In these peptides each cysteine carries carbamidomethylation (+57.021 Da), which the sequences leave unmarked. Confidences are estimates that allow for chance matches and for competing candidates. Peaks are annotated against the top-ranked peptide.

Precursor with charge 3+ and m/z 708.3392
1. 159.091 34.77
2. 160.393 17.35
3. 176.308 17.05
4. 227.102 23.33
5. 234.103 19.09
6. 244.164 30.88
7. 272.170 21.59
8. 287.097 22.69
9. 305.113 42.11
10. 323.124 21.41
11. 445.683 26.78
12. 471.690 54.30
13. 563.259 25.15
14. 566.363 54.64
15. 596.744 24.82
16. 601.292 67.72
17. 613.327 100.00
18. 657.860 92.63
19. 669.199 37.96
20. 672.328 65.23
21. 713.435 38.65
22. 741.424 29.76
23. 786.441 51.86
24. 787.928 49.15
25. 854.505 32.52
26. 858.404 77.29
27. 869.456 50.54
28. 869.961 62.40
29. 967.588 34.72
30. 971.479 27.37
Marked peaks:
159.091: W immonium
272.170: y2
471.690: b8^2
601.292: y5
672.328: y6
858.404: y7
Possible peptides:
* M[Oxidation]SDPWTHAPILWAAEEPR: 0.90
Monoisotopic mass: 2121.9942 Da
Backbone bonds with an ion: 5 of 17
Taxon: Mycolicibacterium smegmatis

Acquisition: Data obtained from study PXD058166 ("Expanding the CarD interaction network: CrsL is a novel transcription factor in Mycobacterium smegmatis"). The sample derives from Mycolicibacterium smegmatis. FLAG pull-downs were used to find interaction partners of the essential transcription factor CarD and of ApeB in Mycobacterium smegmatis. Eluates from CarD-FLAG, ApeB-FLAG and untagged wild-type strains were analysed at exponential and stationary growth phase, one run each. Recorded for this sample: material: cells; genotype: wild type (untagged); time: stationary phase (24 h); medium: Middlebrook 7H9 with 0.2% glycerol and 0.05% Tween 80; extract: anti-FLAG immunoprecipitation eluate. Proteolysis was carried out with trypsin. Instrument: Orbitrap Fusion Lumos (fragmentation by HCD).